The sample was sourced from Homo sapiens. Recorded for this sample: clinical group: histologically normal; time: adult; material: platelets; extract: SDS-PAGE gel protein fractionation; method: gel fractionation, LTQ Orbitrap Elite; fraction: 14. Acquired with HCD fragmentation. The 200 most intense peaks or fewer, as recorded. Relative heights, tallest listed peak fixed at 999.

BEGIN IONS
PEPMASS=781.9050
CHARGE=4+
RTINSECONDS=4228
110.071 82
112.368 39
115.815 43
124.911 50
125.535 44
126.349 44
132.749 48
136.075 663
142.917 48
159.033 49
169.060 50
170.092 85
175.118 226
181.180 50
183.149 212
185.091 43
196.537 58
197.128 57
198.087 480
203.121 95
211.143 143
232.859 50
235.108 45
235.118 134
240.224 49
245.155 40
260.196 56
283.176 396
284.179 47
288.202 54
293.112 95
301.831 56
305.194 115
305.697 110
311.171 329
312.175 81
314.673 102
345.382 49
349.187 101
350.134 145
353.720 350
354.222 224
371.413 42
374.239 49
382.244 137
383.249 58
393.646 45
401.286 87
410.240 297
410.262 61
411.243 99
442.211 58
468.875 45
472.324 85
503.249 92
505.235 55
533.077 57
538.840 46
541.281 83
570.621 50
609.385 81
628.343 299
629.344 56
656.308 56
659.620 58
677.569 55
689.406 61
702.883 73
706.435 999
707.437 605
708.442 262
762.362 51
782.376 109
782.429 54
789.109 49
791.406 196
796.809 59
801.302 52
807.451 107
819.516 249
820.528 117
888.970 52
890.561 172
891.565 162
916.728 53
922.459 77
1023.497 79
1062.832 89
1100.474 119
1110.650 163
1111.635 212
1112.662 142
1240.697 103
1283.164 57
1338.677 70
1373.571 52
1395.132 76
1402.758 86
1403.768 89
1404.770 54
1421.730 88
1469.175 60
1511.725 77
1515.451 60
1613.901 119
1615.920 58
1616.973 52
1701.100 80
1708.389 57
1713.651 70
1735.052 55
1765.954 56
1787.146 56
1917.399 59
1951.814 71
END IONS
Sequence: [+42.0106]-TGIVMDSGDGVTHTVPIYEGYALPHAILR
Certainty: 0.90
Precursor mass error: +6.7 ppm
Intensity explained: 39%
Bond coverage: 10 of 28
Order taken from the database: T1-I17, Y18-E19, G20-Y21
Annotated peaks: H immonium 110.07, Y immonium 136.08, y1 175.12, y2 288.20, y5++ 305.19, int YEG 350.13, y6++ 353.72, y6++ iso1 354.22, y3 401.29, y7++ 410.26, y4 472.32, int PIYE 503.25, y5 609.39, y6-NH3 689.41, y6 706.44, y6 iso1 707.44, y6 iso2 708.44, y7 819.52, y8 890.56, y8 iso1 891.57, y10 1110.65, y12 1402.76, y12 iso1 1403.77, y12 iso2 1404.77